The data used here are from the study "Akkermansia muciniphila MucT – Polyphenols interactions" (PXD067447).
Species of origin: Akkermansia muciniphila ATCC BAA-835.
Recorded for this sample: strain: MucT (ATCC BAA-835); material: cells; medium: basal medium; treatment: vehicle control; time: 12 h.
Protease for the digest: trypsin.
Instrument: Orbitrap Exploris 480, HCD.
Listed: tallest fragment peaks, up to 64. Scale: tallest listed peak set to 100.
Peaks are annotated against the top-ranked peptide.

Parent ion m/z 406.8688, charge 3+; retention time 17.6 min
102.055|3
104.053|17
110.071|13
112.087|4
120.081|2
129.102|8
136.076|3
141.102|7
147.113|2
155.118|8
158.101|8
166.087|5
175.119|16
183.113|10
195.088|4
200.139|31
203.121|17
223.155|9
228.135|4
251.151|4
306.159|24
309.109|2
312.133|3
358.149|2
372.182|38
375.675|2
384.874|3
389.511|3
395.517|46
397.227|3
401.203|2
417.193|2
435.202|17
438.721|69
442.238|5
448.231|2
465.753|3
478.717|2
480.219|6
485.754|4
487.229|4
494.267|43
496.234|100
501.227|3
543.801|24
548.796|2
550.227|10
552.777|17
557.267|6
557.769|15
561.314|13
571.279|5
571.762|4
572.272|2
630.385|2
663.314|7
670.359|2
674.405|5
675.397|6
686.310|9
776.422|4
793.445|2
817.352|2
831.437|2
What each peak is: 102.06 (imm(E)) | 104.05 (imm(M)) | 112.09 (imm(R-NH3)) | 175.12 (y1) | 200.14 (a2) | 228.14 (b2) | 306.16 (y2) | 401.20 (y6-H2O++) | 417.19 (y3-H2O) | 435.20 (y3) | 438.72 (y7++) | 442.24 (LDGR internal) | 487.23 (y8-H2O++) | 496.23 (y8++) | 550.23 (y4) | 552.78 (y9++) | 663.31 (y5)
Call: NLDGRIDEMR - almost certain, 99%
Chemical formula: C48H83N17O18S | Calculated mass: 1217.5823 Da | Precursor mass error: +1.9 ppm | Matched intensity: 47% | Cleavages seen: 8 of 9 | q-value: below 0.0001 | Precursor neutral mass: 1217.585 Da